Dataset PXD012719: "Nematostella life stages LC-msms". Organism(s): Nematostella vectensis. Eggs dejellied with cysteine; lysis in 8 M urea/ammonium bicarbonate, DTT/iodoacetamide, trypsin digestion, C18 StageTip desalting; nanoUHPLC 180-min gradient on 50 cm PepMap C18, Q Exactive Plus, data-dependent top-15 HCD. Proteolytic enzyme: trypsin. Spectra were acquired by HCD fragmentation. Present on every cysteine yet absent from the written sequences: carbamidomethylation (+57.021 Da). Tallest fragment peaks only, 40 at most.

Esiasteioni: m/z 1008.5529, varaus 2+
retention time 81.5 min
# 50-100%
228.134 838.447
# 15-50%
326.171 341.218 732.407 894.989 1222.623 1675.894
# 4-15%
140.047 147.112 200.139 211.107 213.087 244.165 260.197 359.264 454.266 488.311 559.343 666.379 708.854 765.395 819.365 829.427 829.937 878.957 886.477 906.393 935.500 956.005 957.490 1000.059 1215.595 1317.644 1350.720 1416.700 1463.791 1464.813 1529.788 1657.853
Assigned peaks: {"y_1 +K": 147.112, "y_2 +L": 260.197, "y_3 +V": 359.264, "y_4 +E": 488.311, "y_5 +A": 559.343, "y_10": 1222.623, "y_11 +K": 1350.720, "y_12^2+ +I": 732.407, "y_14 +PD": 1675.894, "y_14^2+": 838.447, "y_15^2+ +L": 894.989, "b_2 +IN": 228.134, "b_3 +L": 341.218, "b_6 +PDI": 666.379, "b_14": 1657.853, "b_14^2+": 829.427, "b_15^2+ +V": 878.957, "b_16^2+ +L": 935.500, "y_14-NH3^2+": 829.937, "y_15-NH3^2+": 886.477, "b_2-NH3": 211.107, "a_2": 200.139, "int(PD)": 213.087, "int(LPD)": 326.171, "int(PDIK)": 454.266}
Suggested sequence: INLPDIKDEQYKAEVLK
Reliability: very high, 99%
Precursor error: -1.3 ppm | Share of listed intensity explained: 78% | Backbone bonds with an ion: 10 of 16 | Order taken from the database: I1-N2, P4-D5, D8-K12